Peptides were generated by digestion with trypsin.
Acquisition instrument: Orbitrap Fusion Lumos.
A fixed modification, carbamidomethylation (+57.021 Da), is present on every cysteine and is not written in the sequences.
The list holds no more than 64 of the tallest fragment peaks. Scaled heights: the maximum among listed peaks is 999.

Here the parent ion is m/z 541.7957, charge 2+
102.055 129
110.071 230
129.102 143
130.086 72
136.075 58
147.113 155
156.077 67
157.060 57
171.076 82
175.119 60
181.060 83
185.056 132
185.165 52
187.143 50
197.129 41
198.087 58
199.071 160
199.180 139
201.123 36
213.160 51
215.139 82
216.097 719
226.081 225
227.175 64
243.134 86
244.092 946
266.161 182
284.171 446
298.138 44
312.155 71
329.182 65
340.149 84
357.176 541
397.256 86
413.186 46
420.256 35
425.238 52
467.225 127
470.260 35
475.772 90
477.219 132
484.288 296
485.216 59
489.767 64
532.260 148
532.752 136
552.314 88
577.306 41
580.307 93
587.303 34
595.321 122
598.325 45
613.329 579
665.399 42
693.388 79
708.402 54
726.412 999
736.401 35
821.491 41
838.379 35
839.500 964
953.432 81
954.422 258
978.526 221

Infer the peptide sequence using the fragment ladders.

The precursor has m/z 541.7957 and charge 2+, which gives a neutral mass of 1081.577 Da.

The y ladder begins at 19.018 (water plus a proton) and is read from the C-terminus:
y1 147.113: +128.095 = K
y2 284.171: +137.058 = H
y3 397.256: +113.085 = L/I
y4 484.288: +87.032 = S
y5 613.329: +129.041 = E
y6 726.412: +113.083 = L/I
y7 839.500: +113.088 = L/I
Mass difference, last y ion to MH+: 243.08 = perhaps D + Q, or E + N, or G + W (order unknown)

b ions in order from the N-terminus, measured from a proton (1.007):
b2 244.092: +243.085 = perhaps D + Q, or E + N, or G + W (order unknown)
b3 357.176: +113.084 = L/I
b4 470.260: +113.084 = L/I

Sequence with mass gaps: (243.085 Da)LLESLHK. Leu and Ile weigh the same, so both are written L.

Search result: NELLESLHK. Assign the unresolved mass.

243.085 = NE (calculated 243.086)
Its calculated mass is 1081.577 Da, and the precursor gives 1081.577.

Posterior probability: 99%
Interpreted peaks:
147.113 → y1+
284.171 → y2+
397.256 → y3+
484.288 → y4+
613.329 → y5+
726.412 → y6+
839.500 → y7+
420.256 → y7++
244.092 → b2+
357.176 → b3+
470.260 → b4+
129.102 → y1-H2O+
130.086 → y1-NH3+
266.161 → y2-H2O+
595.321 → y5-H2O+
708.402 → y6-H2O+
821.491 → y7-H2O+
475.772 → y8-H2O++
226.081 → b2-H2O+
340.149 → b3-NH3+
216.097 → a2+
329.182 → a3+
199.180 → int LL-CO
201.123 → int SL
215.139 → int EL-CO
227.175 → int LL
243.134 → int EL
467.225 → int ESLH
102.055 → imm(E)
110.071 → imm(H)